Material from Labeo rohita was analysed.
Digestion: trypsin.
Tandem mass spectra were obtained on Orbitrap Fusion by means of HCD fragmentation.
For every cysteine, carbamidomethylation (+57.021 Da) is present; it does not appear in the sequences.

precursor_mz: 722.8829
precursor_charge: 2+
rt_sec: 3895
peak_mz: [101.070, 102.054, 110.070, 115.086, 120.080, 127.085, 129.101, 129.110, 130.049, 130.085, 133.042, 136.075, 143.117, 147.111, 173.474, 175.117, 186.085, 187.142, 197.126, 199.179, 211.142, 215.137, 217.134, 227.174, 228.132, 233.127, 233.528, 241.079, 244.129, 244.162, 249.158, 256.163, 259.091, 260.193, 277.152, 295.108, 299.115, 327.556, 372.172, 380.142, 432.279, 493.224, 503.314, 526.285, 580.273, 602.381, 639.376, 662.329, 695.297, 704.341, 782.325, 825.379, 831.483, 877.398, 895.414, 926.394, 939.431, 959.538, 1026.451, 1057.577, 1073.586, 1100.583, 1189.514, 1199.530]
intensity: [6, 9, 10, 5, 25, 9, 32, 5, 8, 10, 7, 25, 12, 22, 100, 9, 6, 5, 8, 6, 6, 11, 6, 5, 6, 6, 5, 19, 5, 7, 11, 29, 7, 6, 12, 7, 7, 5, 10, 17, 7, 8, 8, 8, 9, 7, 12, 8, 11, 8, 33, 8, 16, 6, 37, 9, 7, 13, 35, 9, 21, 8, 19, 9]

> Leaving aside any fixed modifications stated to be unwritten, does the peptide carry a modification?
Yes, as follows: acetylation on the N-terminus.

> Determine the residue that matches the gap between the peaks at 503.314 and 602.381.
Peak-to-peak difference 99.067; matches valine (V), residue mass 99.068.

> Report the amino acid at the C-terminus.
It is lysine (K).

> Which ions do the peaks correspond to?
y1 +K at 147.111, y4 +SVV at 432.279, y5 +A at 503.314, y6 +V at 602.381, y8 +TQ at 831.483, y9 +Q at 959.538, y10 +N at 1073.586, b1 +(ac)-S at 130.049, b2 +E at 259.091, b3 +I at 372.172, y1-H2O at 129.101, y1-NH3 at 130.085, b2-H2O at 241.079, a1 at 102.054, imm. Q at 101.070

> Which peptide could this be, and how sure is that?
1. (ac)-SEINQTQVASVVK (prob. 0.99)
Further peaks fit a co-eluting peptide: AALYMISDASGSMK/2 at m/z 722.85, with b3 at 256.163, y6 at 580.273, y7 at 695.297, y8 at 782.325, y9 at 895.414, y10 at 1026.451, y11 at 1189.514